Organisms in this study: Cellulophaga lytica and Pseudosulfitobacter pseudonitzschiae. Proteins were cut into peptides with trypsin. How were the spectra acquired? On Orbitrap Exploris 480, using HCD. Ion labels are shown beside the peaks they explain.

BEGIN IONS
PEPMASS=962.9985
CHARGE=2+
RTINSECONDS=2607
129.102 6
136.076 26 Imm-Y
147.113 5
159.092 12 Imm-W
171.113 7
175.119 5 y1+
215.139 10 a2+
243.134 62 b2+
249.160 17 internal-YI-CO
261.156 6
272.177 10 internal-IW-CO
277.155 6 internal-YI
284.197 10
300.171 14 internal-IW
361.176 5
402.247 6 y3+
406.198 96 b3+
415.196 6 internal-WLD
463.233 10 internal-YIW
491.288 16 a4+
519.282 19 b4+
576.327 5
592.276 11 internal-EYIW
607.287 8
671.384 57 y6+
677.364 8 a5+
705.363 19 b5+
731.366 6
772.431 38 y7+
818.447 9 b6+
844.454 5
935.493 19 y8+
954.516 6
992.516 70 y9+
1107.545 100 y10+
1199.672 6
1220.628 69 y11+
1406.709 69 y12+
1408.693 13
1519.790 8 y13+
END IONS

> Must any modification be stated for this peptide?
No modifications to list.

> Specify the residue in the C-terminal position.
Arginine, i.e. R.

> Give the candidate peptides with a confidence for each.
LEYIWLDGYTPTANLR (confidence 99%)

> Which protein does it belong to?
Glutamine synthetase (Celly_2396, F0RH09, Cellulophaga lytica), residues 6 to 21.

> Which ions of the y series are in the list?
y1, y3, y6, y7, y8, y9, y10, y11, y12 and y13.

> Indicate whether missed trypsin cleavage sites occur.
None were missed.

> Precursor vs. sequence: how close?
By calculation the m/z is 962.9938, which means an error of +4.9 ppm.